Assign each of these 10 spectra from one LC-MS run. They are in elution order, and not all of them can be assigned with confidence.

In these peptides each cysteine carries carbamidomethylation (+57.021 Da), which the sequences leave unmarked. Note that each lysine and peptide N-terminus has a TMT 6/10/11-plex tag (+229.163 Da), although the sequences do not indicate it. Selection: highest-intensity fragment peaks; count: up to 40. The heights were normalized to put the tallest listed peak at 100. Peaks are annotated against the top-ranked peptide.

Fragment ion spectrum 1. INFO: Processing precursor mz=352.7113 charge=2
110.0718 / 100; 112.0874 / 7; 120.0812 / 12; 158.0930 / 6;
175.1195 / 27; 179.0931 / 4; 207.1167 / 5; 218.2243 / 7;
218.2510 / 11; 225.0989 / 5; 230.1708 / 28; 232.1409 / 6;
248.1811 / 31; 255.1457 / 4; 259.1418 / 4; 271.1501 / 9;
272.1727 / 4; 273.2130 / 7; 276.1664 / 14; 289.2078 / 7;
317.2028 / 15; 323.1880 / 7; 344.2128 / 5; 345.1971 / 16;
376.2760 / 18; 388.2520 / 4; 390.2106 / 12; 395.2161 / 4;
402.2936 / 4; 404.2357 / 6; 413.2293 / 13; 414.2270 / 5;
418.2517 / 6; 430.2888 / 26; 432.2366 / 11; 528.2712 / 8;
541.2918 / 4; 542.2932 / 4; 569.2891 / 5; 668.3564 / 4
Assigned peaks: no assignments
Rank 1: no confident match

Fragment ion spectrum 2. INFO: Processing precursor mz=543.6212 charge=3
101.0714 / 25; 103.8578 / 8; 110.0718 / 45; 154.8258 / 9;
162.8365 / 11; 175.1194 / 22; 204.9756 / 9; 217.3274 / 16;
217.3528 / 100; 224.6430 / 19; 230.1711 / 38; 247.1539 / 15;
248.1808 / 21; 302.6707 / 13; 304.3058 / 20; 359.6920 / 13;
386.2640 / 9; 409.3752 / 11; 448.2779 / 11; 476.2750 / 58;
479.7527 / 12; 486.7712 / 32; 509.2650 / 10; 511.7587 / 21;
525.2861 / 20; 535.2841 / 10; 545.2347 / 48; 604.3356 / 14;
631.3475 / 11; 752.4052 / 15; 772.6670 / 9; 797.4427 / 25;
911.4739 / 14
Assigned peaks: no assignments
Rank 1: no reliable match

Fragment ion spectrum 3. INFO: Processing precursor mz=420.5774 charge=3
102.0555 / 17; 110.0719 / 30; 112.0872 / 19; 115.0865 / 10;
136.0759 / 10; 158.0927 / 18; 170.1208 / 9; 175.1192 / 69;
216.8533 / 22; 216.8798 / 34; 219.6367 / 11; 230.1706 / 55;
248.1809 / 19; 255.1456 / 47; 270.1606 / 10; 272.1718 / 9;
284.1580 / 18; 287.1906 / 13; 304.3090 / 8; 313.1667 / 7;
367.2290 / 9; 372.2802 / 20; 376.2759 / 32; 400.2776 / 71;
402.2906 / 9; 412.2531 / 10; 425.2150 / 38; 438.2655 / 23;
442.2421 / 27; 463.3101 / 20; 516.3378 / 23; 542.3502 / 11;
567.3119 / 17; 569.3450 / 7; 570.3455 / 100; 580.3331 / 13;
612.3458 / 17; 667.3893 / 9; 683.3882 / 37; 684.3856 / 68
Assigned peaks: no assignments
Rank 1: no peptide assigned

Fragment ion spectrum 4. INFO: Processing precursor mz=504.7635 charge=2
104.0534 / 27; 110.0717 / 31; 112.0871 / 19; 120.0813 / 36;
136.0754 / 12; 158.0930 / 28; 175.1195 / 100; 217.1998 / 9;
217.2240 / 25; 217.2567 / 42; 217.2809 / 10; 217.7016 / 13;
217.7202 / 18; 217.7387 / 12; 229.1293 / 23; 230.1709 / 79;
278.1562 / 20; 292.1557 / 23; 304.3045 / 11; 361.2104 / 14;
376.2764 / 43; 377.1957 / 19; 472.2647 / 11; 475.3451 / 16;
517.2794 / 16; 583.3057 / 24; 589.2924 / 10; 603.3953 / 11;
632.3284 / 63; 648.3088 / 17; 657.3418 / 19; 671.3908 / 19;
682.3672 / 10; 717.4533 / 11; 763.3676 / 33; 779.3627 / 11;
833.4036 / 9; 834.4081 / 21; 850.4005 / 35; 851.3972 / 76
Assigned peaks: no assignments
Rank 1: no peptide assigned

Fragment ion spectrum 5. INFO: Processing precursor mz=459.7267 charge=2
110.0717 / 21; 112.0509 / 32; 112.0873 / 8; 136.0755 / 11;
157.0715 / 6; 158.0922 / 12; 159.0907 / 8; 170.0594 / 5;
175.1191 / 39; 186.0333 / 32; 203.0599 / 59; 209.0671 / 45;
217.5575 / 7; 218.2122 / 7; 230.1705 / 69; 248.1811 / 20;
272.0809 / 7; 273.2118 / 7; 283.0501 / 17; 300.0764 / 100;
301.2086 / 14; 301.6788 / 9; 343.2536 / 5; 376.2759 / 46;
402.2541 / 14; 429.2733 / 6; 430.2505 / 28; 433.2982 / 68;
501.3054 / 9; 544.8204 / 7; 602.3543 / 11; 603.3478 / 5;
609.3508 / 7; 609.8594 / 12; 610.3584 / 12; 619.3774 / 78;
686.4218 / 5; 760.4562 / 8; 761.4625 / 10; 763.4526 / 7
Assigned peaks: no assignments
Rank 1: none found

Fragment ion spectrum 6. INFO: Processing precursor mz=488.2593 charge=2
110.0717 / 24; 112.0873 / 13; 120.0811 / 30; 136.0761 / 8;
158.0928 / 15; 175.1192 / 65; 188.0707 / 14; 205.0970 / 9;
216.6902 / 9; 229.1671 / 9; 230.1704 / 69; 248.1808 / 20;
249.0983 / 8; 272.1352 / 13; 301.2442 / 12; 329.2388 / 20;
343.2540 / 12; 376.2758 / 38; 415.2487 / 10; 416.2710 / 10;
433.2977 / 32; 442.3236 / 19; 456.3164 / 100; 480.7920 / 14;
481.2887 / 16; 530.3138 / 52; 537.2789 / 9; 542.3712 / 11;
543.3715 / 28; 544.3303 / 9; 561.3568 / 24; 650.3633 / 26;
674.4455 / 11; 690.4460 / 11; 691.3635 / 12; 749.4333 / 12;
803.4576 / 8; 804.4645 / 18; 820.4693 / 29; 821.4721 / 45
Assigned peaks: no assignments
Rank 1: no confident match

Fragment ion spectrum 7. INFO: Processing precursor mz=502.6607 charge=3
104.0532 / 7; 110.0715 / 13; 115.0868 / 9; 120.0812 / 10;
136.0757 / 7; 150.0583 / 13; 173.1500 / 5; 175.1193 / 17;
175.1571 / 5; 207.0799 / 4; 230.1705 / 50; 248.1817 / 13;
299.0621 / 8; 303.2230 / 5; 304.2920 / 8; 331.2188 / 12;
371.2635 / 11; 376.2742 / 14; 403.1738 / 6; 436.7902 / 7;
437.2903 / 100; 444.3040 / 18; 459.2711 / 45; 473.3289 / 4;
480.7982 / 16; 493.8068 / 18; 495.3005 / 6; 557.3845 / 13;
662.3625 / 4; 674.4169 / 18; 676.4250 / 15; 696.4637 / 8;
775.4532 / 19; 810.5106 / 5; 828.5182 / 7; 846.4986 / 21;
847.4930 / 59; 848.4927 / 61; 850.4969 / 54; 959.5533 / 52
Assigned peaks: no assignments
Rank 1: no peptide assigned

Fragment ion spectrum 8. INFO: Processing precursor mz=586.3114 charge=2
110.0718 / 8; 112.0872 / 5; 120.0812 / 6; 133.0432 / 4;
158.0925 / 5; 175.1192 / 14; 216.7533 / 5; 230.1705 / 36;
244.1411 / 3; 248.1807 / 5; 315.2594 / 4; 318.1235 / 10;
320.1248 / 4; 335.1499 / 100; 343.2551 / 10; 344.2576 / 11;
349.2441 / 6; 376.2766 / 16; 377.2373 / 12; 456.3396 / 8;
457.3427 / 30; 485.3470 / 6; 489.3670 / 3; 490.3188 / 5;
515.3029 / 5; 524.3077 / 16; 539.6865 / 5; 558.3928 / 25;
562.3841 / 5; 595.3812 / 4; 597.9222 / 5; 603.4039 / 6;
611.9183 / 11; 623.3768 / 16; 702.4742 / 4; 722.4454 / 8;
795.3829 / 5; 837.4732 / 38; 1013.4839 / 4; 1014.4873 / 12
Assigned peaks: no assignments
Rank 1: unknown

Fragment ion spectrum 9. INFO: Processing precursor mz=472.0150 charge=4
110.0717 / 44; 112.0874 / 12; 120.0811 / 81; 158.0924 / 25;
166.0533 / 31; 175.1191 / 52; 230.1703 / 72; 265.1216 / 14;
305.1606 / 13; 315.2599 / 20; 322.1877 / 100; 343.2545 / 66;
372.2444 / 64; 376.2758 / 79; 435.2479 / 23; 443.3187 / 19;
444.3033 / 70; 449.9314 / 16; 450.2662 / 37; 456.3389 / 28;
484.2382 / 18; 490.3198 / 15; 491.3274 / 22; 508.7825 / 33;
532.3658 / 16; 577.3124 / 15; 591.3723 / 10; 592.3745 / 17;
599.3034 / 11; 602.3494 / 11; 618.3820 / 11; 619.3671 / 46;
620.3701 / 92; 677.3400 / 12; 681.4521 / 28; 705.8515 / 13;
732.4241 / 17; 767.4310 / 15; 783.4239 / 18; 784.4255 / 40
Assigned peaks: no assignments
Rank 1: none found

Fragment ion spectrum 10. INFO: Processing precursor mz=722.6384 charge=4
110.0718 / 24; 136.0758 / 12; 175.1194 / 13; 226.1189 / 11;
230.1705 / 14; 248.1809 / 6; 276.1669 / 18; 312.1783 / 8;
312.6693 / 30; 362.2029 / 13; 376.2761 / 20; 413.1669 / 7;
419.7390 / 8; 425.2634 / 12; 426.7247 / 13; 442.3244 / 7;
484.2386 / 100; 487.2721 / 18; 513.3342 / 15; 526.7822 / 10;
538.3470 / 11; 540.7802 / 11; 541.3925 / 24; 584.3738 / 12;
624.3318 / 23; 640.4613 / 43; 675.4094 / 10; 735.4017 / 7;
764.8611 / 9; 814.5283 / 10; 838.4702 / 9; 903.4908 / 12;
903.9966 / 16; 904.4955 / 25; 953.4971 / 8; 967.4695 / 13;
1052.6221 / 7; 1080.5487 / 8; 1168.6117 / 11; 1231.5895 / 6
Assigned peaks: no assignments
Rank 1: unassigned
A peptide near this m/z would explain some peaks: VLVVPAEDYDYHILHR (3+), giving y1 175.12, y2 312.18, y3 425.26, b2 442.32, y4 538.35, b3 541.39, b4 640.46, y5 675.41, y6 838.47, y7 953.50, b8 1052.62, y9 1231.59

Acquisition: Organism: Rattus norvegicus. Conditions of this sample: material: adenohypophysis; multiplexed conditions: negative control and GnRH (gonadorelin) treated. Digestion enzyme: trypsin. The spectra come from Q Exactive HF, and fragmentation was by HCD.